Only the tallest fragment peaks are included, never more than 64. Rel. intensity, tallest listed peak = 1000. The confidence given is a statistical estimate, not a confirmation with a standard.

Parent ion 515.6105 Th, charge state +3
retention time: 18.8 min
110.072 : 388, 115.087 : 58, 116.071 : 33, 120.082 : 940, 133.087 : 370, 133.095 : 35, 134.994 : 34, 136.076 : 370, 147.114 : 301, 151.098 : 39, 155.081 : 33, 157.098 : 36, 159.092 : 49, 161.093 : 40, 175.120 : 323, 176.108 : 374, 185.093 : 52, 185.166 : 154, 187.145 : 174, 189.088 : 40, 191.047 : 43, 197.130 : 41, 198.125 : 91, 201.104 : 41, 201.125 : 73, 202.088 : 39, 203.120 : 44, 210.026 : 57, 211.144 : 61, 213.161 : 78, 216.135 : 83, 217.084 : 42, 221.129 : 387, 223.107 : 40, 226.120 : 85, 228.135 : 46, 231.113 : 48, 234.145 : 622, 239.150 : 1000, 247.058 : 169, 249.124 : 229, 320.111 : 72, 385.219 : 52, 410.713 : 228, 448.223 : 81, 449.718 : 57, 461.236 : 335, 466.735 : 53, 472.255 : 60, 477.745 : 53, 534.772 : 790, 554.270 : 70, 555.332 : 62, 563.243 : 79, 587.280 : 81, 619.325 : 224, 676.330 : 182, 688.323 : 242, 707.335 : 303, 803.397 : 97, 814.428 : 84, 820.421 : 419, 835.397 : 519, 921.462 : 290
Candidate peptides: {"ADVKSTAFTFRSSK": 0.35, "another sequence or form": 0.65}
Precursor neutral mass: 1543.810 Da
Assignments: 120.082 (Imm-F), 147.114 (y1), 161.093 (y3²⁺), 216.135 (y2-H2O), 234.145 (y2), 410.713 (b8²⁺), 461.236 (b9²⁺), 472.255 (y8²⁺), 534.772 (b10²⁺), 803.397 (b8-NH3), 820.421 (b8), 921.462 (b9)

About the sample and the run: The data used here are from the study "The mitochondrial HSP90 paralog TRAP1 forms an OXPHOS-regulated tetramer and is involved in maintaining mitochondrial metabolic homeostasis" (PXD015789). Species of origin: Homo sapiens. The sample: strain: HEK293T; material: mitochondrial lysate pull-down; treatment: control IP. The digesting enzyme was trypsin. The mass spectrometer used was Q Exactive, with HCD as the fragmentation method.